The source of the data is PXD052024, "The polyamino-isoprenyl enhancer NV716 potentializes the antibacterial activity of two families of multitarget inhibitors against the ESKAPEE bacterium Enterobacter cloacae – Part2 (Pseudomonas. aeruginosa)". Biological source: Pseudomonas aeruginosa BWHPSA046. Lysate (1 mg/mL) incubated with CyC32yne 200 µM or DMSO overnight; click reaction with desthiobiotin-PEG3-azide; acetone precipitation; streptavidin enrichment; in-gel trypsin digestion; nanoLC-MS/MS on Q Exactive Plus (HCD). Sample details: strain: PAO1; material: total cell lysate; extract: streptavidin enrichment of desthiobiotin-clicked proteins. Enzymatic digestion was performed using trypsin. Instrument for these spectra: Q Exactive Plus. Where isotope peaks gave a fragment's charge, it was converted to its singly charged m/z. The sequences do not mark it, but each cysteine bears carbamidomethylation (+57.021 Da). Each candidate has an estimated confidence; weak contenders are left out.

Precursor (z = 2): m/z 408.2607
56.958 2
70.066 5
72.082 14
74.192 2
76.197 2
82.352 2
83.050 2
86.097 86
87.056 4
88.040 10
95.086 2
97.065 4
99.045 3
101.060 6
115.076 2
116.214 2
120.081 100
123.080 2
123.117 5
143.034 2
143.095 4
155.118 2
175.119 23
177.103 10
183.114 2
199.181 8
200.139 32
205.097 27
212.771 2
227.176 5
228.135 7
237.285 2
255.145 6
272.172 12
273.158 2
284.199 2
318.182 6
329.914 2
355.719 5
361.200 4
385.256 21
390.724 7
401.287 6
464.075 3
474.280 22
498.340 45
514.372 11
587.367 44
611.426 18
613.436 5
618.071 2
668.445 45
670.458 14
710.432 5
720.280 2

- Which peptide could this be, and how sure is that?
  1. FGLLLPR, probability 99%

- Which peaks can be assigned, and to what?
  P immonium 70.07; L/I immonium 86.10; F immonium 120.08; y1+ 175.12; a2+ 177.10; int(LL-CO) 199.18; b2+ 205.10; int(LL) 227.18; y2-NH3+ 255.15; y2+ 272.17; int(GLL) 284.20; b3+ 318.18; y3+ 385.26; y4+ 498.34; y5+ 611.43; y6+ 668.45